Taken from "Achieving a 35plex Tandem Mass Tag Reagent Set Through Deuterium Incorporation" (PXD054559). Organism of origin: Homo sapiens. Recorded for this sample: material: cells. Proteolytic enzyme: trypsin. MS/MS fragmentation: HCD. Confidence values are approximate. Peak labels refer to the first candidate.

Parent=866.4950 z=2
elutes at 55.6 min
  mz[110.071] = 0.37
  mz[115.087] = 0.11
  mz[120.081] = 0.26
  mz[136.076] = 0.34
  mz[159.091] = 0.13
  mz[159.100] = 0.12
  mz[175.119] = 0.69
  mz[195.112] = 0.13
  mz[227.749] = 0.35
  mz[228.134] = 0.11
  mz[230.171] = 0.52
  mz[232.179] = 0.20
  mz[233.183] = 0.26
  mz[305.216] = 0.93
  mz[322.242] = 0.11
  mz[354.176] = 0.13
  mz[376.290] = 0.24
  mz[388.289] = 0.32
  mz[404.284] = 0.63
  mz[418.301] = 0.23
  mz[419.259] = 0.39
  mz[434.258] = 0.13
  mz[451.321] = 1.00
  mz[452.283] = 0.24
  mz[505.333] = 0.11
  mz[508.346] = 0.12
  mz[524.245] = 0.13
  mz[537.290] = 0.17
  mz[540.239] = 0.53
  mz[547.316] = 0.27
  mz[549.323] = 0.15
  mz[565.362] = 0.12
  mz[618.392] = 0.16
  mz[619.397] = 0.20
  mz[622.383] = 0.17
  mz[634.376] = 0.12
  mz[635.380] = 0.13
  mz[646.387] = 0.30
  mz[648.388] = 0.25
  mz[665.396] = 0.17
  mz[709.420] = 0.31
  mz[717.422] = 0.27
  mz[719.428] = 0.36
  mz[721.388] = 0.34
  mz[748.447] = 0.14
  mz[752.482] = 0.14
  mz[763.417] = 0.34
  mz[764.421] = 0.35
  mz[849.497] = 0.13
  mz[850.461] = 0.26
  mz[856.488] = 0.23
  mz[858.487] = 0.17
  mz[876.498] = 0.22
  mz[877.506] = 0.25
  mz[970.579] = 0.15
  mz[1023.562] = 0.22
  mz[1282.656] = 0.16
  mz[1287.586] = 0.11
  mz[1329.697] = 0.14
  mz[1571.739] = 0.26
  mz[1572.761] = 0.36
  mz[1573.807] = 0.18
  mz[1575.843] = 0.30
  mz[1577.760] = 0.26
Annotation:
- F immonium, 120.081
- intact tag, 305.216
- a1, 376.290
- b1, 404.284
- y1, 451.321
- b2, 505.333
- y2, 565.362
- y3, 622.383
- b3, 634.376
- y4, 709.420
- b4, 763.417
- y5, 856.488
- b5-18, 858.487
- b5, 876.498
- b6, 1023.562
Suggested sequence: [TMTpro]-VTEELFSGNK[TMTpro] - 0.99
Modifications: a TMTpro tag on the N-terminus and a TMTpro tag on K10 | Precursor error: +3.1 ppm | Matched intensity: 30% | Backbone bonds with an ion: 9 of 9 | Source protein: Fucose-1-phosphate guanylyltransferase (FPGT, O14772) | Position in protein: 521-530 | Species: Homo sapiens | Precursor neutral mass: 1730.975 Da | Order not shown by the fragments: none